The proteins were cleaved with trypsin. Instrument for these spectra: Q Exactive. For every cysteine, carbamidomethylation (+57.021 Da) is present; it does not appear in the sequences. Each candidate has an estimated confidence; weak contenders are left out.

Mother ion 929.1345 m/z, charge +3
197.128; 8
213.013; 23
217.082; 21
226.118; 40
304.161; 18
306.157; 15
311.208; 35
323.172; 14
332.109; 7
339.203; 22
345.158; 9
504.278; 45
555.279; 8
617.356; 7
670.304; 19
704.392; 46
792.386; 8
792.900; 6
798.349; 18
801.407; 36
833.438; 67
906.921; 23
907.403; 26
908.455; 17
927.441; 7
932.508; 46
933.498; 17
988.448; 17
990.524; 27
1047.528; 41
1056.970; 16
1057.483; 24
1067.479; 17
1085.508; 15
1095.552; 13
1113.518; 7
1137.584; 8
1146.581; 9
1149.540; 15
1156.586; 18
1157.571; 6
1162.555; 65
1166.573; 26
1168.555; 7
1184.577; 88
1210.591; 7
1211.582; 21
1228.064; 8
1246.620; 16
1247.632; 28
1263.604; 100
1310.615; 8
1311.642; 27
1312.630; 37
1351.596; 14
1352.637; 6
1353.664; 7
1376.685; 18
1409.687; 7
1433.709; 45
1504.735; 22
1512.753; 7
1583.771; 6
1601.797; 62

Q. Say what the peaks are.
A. y2 (304.161) | y4 (504.278) | y5 (617.356) | y6 (704.392) | y7 (833.438) | y8 (932.508) | y9 (1047.528) | y10 (1162.555) | y11 (1263.604) | y12 (1376.685) | y13 (1433.709) | y14 (1504.735) | y15 (1601.797) | y15^2 (801.407) | b10 (1085.508) | b11 (1184.577) | b14 (1409.687) | b18^2 (927.441) | b11-H2O (1166.573) | a11 (1156.586) | internal PV (197.128) | internal TD (217.082) | internal PAG (226.118) | internal TDD (332.109) | internal PAGL (339.203) | internal PAGLTD (555.279)

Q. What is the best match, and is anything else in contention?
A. KKEPVGEDDSVPAGLTDDVESITVER
Match confidence: 99%